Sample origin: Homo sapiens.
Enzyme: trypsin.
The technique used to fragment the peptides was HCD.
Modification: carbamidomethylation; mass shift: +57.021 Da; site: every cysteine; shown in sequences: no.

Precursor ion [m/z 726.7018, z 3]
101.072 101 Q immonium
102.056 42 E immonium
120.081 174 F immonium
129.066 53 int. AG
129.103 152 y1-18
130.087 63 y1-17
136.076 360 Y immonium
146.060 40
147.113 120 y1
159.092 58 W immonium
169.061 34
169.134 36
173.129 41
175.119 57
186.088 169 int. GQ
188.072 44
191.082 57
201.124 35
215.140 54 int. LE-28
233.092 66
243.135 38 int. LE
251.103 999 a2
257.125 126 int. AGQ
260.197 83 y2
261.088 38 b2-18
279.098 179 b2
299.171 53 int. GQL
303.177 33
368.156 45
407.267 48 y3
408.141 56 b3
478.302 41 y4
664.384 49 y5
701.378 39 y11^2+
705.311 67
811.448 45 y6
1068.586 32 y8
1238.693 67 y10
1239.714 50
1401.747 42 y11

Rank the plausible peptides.
DYEAGQLYGLEKFWAFLK (99%)

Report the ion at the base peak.
m/z 251.103 is identified as a2, representing the first 2 residues (DY), charge 1+, minus CO.